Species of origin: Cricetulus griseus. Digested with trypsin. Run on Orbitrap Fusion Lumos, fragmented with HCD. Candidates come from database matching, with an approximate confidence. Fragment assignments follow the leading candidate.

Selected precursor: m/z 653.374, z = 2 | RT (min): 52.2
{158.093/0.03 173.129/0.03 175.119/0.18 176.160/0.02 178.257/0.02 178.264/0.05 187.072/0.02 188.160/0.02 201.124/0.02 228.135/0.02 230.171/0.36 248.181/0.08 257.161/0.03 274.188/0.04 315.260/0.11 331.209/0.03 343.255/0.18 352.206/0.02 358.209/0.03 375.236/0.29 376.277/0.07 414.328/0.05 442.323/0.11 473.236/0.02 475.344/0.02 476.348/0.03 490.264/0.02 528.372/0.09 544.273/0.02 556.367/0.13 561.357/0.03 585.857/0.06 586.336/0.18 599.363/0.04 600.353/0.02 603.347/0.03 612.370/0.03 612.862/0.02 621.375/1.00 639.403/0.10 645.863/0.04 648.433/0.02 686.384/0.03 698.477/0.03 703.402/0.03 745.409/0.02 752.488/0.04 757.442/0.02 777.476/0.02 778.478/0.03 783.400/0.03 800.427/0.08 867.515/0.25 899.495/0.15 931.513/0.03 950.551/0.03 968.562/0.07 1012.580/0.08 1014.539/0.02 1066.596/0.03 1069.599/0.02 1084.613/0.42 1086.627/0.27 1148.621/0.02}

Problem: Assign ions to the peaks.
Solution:
158.093 y1-NH3
175.119 y1
230.171 intact tag
257.161 y2-NH3
274.188 y2
315.260 a1
343.255 b1
358.209 y3-NH3
375.236 y3
414.328 a2
442.323 b2
473.236 y4-NH3
490.264 y4
528.372 a3
556.367 b3
603.347 y5
621.375 precursor-CH4SO^2+
639.403 b4-CH4SO
686.384 y6-CH4SO
703.402 b4
752.488 b5-CH4SO
800.427 y7-CH4SO
867.515 b6-CH4SO
899.495 y8-CH4SO
931.513 b6
968.562 b7-CH4SO

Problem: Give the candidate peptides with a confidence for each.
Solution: [TMT6plex]-LVNM[Oxidation]LDTVR 0.99